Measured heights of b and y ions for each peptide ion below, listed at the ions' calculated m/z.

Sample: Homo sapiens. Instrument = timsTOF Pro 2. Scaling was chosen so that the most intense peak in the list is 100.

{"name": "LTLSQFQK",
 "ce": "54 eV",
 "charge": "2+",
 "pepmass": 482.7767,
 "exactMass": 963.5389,
 "x": [215.139, 275.171, 422.240, 550.298, 637.330, 690.382, 750.414, 851.462],
 "height": [71, 59, 64, 73, 98, 40, 23, 100],
 "assignment": ["b2", "y2", "y3", "y4", "y5", "b6", "y6", "y7"]}

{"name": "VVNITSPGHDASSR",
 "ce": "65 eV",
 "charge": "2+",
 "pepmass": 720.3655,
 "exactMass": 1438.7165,
 "x": [199.144, 426.271, 535.247, 826.380, 913.412, 1014.460, 1127.544, 1241.587],
 "height": [100, 63, 52, 81, 45, 60, 45, 56],
 "assignment": ["b2", "b4", "y5", "y8", "y9", "y10", "y11", "y12"]}

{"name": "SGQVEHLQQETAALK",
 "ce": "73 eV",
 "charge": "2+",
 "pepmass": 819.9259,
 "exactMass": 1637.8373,
 "x": [260.197, 273.119, 331.234, 372.188, 501.230, 503.319, 632.361, 638.289, 751.373, 760.420, 879.432, 888.479, 1001.563, 1007.490, 1136.533, 1138.621, 1237.581, 1267.664, 1308.618, 1366.733, 1379.655, 1492.739],
 "height": [100, 63, 48, 44, 58, 40, 27, 56, 73, 33, 31, 37, 52, 60, 20, 38, 7, 54, 18, 26, 65, 6],
 "assignment": ["y2", "b3", "y3", "b4", "b5", "y5", "y6", "b6", "b7", "y7", "b8", "y8", "y9", "b9", "b10", "y10", "b11", "y11", "b12", "y12", "b13", "b14"]}

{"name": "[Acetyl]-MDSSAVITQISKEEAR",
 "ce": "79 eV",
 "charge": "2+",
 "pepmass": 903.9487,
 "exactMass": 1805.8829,
 "x": [246.156, 289.085, 376.117, 463.149, 534.186, 632.336, 633.255, 719.368, 832.452, 847.387, 960.511, 1061.559, 1174.643, 1273.711, 1344.748, 1431.780, 1518.812],
 "height": [80, 92, 57, 10, 91, 36, 19, 37, 100, 10, 36, 43, 53, 36, 55, 10, 18],
 "assignment": ["y2", "b2", "b3", "b4", "b5", "y5", "b6", "y6", "y7", "b8", "y8", "y9", "y10", "y11", "y12", "y13", "y14"]}

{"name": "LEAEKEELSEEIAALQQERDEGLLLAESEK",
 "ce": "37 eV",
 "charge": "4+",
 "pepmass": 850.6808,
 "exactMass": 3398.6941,
 "x": [147.113, 363.187, 492.230, 563.267, 676.351, 700.351, 829.394, 942.478, 956.481, 959.541, 1000.518, 1454.743, 1542.753, 1616.813, 1744.871],
 "height": [68, 80, 100, 45, 54, 29, 24, 58, 21, 34, 74, 39, 43, 40, 29],
 "assignment": ["y1", "y3", "y4", "y5", "y6", "b6", "b7", "b8", "b17++", "y9", "y18++", "b26++", "b14", "y14", "y15"]}

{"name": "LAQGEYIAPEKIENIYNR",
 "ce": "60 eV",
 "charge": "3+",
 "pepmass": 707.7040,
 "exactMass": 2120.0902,
 "x": [175.119, 185.128, 289.162, 313.187, 340.180, 370.208, 452.225, 461.243, 499.251, 525.291, 565.309, 589.812, 638.338, 657.359, 662.314, 673.857, 679.352, 721.880, 730.399, 775.398, 808.395, 811.930, 846.436, 876.452, 904.963, 921.479, 943.488, 968.992, 1004.510, 1049.574, 1178.616, 1200.626, 1275.669, 1346.706, 1459.790, 1622.854],
 "height": [4, 11, 9, 11, 8, 10, 29, 5, 8, 34, 25, 17, 100, 12, 19, 36, 38, 8, 9, 9, 52, 35, 10, 8, 18, 36, 6, 8, 18, 13, 24, 6, 68, 18, 15, 11],
 "assignment": ["y1", "b2", "y2", "b3", "y5++", "b4", "y3", "y7++", "b5", "y8++", "y4", "y9++", "y10++", "b12++", "b6", "y11++", "y5", "b13++", "y12++", "b7", "y6", "y13++", "b8", "y14++", "y15++", "y7", "b9", "y16++", "y17++", "y8", "y9", "b11", "y10", "y11", "y12", "y13"]}

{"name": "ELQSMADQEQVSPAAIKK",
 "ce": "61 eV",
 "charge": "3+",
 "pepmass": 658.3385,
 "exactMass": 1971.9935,
 "x": [243.134, 275.208, 314.213, 371.193, 388.292, 458.225, 459.329, 530.366, 589.265, 627.419, 657.357, 714.451, 775.329, 813.519, 903.388, 941.578, 1032.430, 1070.620, 1198.679, 1313.706, 1384.743],
 "height": [16, 86, 57, 17, 26, 33, 40, 23, 28, 100, 5, 37, 20, 41, 21, 24, 17, 20, 27, 6, 6],
 "assignment": ["b2", "y2", "y6++", "b3", "y3", "b4", "y4", "y5", "b5", "y6", "y12++", "y7", "b7", "y8", "b8", "y9", "b9", "y10", "y11", "y12", "y13"]}

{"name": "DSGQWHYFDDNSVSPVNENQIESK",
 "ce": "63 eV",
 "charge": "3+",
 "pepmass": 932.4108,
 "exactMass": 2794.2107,
 "x": [203.066, 234.145, 260.088, 363.187, 388.146, 476.271, 481.233, 511.212, 574.226, 579.293, 604.330, 622.810, 626.239, 672.344, 683.260, 711.284, 715.860, 718.373, 726.776, 776.310, 819.826, 830.395, 847.416, 868.353, 874.348, 917.887, 961.442, 961.458, 974.908, 1021.416, 1039.430, 1060.527, 1136.443, 1157.580, 1160.480, 1204.543, 1244.612, 1251.470, 1343.680, 1365.513, 1430.712, 1452.545, 1551.614, 1638.646],
 "height": [13, 36, 18, 5, 26, 16, 10, 16, 18, 100, 14, 33, 13, 13, 29, 48, 6, 31, 22, 14, 25, 19, 24, 6, 21, 21, 44, 64, 15, 28, 6, 19, 21, 69, 12, 18, 61, 10, 17, 11, 10, 11, 13, 13],
 "assignment": ["b2", "y2", "b3", "y3", "b4", "y4", "y8++", "b8++", "b5", "y10++", "y5", "y11++", "b10++", "y12++", "b11++", "b6", "y13++", "y6", "b12++", "b13++", "b14++", "y15++", "y7", "b15++", "b7", "b16++", "y17++", "y8", "b17++", "b8", "b18++", "y9", "b9", "y10", "b20++", "y20++", "y11", "b10", "y12", "b11", "y13", "b12", "b13", "b14"]}

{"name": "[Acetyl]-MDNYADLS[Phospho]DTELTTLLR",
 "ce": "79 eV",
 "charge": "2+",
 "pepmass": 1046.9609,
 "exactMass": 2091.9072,
 "x": [174.058, 288.203, 289.085, 401.287, 403.128, 502.335, 566.192, 603.382, 637.229, 716.466, 752.256, 845.509, 865.340, 946.557, 1061.584, 1228.582, 1248.413, 1341.666, 1377.455, 1456.693, 1527.730, 1804.836],
 "height": [30, 100, 62, 31, 60, 78, 73, 75, 16, 63, 21, 30, 23, 27, 21, 48, 18, 12, 4, 33, 24, 9],
 "assignment": ["b1", "y2", "b2", "y3", "b3", "y4", "b4", "y5", "b5", "y6", "b6", "y7", "b7", "y8", "y9", "y10", "b10", "y11", "b11", "y12", "y13", "y15"]}

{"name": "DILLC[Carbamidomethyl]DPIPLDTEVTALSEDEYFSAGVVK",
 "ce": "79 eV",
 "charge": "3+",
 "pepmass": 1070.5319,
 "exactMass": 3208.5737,
 "x": [229.118, 246.181, 342.202, 560.340, 707.409, 827.397, 870.472, 940.481, 1243.584, 1330.616, 1443.700],
 "height": [54, 38, 100, 78, 51, 57, 78, 37, 22, 39, 21],
 "assignment": ["b2", "y2", "b3", "y6", "y7", "b7", "y8", "b8", "y11", "y12", "y13"]}

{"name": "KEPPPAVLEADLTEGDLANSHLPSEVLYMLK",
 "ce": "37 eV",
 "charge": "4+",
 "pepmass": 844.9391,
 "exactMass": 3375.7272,
 "x": [147.113, 258.145, 355.198, 554.301, 620.340, 667.385, 719.409, 832.493, 982.528, 1079.581, 1147.599, 1192.665, 1329.724, 1416.755, 1601.836],
 "height": [100, 93, 71, 65, 27, 29, 44, 63, 95, 31, 51, 52, 64, 47, 84],
 "assignment": ["y1", "b2", "b3", "y4", "b6", "y5", "b7", "b8", "y8", "y9", "b11", "y10", "y11", "y12", "y14"]}